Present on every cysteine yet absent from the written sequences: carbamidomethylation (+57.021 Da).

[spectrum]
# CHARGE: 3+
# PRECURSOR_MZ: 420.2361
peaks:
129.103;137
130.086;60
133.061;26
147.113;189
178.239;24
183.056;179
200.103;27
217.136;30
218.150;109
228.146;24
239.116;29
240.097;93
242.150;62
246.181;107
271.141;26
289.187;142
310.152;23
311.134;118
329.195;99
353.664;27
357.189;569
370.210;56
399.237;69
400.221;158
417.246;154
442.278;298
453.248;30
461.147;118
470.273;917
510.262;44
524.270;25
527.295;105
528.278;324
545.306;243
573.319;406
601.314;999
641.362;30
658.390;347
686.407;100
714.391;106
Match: RAELMLQQAAK [near certain, 99%]
Modified residues: none | Theoretical neutral mass: 1257.6863 Da | Precursor error: +0.1 ppm
Peaks accounted for:
y1+ 147.113
y2+ 218.150
y3+ 289.187
y4+ 417.246
y5+ 545.306
y6+ 658.390
b2+ 228.146
b3+ 357.189
b4+ 470.273
b5+ 601.314
b6+ 714.391
y1-H2O+ 129.103
y1-NH3+ 130.086
y4-H2O+ 399.237
y4-NH3+ 400.221
y5-NH3+ 528.278
y6-NH3+ 641.362
b4-NH3+ 453.248
a3+ 329.195
a4+ 442.278
a5+ 573.319
a6+ 686.407
int(QA) 200.103
int(LQ) 242.150
int(QAA) 271.141
int(LQQ) 370.210

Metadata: Species in the dataset: Spodoptera frugiperda and Trichoplusia ni. Sample conditions: strain: High Five; material: cells; extract: tryptic peptides, high pH reversed-phase prefractionated; method: MaxQuant Andromeda peak list, HCD FTMS. Protease: trypsin. Multiply charged fragments may be listed at their singly charged m/z, since the data were charge-deconvoluted.